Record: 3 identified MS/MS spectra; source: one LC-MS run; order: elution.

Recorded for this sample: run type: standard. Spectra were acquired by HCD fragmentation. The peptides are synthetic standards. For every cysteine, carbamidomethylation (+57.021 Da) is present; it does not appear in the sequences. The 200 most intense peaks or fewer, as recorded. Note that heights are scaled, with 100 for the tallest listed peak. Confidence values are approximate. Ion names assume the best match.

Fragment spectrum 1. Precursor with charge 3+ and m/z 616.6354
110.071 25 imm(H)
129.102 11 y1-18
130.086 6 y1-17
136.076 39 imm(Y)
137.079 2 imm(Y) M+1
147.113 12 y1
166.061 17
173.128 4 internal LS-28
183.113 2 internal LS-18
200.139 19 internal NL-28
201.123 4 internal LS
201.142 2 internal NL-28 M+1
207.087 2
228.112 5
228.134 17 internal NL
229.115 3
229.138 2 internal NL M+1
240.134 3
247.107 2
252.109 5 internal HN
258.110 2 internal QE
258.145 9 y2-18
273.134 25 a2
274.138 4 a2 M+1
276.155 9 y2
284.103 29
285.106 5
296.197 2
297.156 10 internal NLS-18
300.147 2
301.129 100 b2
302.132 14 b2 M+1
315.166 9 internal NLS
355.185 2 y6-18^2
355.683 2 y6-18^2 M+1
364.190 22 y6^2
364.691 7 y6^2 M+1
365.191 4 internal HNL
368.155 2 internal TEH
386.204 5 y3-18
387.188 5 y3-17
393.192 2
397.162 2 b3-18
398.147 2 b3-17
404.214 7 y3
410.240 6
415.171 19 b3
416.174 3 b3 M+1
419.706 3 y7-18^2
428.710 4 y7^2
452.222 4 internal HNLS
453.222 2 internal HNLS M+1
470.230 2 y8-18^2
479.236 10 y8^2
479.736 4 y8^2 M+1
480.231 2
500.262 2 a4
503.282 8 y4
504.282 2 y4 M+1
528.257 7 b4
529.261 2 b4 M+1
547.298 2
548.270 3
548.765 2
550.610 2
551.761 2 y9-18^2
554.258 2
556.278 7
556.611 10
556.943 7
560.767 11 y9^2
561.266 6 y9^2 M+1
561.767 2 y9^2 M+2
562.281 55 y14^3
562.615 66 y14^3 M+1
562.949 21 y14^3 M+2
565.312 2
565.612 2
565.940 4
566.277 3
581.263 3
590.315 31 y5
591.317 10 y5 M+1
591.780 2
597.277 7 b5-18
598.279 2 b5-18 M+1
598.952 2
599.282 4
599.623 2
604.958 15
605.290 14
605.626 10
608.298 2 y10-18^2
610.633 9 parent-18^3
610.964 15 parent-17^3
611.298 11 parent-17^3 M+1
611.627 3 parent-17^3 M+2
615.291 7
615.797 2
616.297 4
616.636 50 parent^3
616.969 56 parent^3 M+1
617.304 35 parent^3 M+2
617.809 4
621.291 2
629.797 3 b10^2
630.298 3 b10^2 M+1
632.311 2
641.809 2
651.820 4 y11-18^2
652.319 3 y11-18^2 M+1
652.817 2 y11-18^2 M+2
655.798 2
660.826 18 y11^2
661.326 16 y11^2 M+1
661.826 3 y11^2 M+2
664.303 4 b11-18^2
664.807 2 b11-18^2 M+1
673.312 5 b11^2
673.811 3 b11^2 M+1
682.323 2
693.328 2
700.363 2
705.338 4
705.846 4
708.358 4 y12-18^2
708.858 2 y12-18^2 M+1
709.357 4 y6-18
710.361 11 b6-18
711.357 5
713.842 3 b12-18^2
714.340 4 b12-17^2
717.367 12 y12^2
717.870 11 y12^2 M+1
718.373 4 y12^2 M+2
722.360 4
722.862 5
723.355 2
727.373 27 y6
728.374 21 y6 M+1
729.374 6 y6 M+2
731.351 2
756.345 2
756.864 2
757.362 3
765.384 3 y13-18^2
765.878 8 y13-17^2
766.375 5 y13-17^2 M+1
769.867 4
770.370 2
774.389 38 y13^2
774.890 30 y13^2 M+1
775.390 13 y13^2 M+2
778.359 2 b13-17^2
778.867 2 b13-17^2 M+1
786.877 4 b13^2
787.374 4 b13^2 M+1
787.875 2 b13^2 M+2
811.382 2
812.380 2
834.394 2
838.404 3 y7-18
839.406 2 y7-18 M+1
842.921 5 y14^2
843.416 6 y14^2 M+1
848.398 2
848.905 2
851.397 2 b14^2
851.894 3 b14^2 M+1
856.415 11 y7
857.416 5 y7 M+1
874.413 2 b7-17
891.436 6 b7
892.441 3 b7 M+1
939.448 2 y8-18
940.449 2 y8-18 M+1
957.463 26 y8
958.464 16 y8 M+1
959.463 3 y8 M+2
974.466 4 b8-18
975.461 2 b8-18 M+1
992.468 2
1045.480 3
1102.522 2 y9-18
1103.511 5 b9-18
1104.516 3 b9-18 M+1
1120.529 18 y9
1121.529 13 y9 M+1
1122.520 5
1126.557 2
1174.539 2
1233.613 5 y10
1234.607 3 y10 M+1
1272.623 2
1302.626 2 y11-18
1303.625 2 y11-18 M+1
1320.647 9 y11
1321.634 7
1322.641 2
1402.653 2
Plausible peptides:
  YHNLSLYTEHSVQEK [firm, 99%]
Modified residues: none
Elemental formula: C82H122N22O27
Theoretical neutral mass: 1846.8850 Da
Precursor mass error: -0.3 ppm
Share of listed intensity explained: 82%
Backbone bonds with an ion: 14 of 14
Residues whose order the peaks leave open: none

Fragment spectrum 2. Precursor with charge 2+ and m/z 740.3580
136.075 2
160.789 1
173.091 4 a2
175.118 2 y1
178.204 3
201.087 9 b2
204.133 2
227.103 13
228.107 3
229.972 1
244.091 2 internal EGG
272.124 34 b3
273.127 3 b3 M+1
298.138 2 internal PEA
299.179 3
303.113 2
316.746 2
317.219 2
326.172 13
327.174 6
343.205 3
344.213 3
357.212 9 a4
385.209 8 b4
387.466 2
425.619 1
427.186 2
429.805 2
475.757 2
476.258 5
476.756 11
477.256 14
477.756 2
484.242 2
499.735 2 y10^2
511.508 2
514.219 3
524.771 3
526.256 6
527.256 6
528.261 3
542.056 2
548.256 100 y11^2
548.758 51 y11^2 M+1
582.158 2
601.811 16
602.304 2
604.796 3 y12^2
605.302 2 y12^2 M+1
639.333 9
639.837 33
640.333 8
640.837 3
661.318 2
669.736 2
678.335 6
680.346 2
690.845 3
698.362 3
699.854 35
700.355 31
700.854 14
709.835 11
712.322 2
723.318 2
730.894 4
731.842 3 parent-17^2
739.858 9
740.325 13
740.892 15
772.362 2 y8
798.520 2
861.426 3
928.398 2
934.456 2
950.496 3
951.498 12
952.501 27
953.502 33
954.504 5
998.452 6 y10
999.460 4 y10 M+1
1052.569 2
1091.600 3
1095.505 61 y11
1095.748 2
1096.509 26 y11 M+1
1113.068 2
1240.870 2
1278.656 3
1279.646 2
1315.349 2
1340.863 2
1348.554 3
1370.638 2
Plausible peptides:
  AEALPPEAADEGGPR [good, 90%]
Modified residues: none
Elemental formula: C62H98N18O24
Theoretical neutral mass: 1478.7001 Da
Precursor mass error: +0.9 ppm
Share of listed intensity explained: 42%
Backbone bonds with an ion: 6 of 14
Residues whose order the peaks leave open: A1-E2, P6-E7, A8-P14

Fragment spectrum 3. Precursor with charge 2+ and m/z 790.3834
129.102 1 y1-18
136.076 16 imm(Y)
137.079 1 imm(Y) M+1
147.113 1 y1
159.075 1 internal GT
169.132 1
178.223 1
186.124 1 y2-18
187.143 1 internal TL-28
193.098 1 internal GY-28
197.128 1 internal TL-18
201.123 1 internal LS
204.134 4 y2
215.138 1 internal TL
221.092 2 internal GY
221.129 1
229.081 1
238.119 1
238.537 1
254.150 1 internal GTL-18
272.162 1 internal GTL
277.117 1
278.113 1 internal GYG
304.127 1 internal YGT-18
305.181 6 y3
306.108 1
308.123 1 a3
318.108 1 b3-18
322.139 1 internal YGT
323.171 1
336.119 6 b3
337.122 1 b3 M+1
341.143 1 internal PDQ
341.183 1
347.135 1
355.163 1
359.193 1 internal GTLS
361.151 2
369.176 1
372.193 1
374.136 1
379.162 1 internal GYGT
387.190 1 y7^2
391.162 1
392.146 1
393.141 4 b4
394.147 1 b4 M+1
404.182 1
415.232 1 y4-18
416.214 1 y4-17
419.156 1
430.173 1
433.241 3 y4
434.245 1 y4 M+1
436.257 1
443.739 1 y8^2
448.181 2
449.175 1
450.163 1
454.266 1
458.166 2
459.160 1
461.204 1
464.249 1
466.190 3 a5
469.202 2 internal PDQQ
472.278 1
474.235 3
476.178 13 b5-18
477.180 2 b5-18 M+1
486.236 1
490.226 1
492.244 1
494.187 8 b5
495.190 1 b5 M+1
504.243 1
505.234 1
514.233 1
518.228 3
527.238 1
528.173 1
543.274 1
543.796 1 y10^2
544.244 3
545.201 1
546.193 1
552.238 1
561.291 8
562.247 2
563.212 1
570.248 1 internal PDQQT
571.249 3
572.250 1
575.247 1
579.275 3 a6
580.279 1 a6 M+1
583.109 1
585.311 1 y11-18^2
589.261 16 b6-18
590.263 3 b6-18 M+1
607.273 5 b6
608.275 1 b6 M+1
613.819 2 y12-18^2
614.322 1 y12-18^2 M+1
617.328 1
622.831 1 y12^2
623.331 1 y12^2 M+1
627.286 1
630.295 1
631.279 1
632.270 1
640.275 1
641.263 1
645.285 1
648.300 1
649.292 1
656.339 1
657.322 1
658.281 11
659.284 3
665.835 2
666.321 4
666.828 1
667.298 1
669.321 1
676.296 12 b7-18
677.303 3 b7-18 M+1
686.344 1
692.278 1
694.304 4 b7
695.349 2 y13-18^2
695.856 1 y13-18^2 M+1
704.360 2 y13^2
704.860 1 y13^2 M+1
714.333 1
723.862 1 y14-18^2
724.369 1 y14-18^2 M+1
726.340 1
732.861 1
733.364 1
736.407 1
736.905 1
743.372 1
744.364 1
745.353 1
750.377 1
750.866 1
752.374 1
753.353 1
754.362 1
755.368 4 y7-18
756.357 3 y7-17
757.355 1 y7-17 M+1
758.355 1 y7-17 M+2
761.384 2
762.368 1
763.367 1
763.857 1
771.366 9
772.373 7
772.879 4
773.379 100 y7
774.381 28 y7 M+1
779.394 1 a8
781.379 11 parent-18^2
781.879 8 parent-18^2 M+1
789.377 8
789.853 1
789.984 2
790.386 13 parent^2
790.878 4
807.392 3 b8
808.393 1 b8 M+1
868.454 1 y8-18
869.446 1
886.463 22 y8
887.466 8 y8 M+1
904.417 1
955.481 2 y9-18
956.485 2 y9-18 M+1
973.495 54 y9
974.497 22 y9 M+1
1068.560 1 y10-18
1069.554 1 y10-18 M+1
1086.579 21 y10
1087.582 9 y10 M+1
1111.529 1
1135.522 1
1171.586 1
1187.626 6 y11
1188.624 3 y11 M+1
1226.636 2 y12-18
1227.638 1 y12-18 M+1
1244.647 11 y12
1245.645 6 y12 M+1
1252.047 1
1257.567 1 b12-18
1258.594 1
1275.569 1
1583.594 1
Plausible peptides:
  DGYGTLSLPDQQTGK [firm, 99%]
Modified residues: none
Elemental formula: C67H106N18O26
Theoretical neutral mass: 1578.7526 Da
Precursor mass error: -0.2 ppm
Share of listed intensity explained: 76%
Backbone bonds with an ion: 11 of 14
Residues whose order the peaks leave open: D1-G2, P9-Q11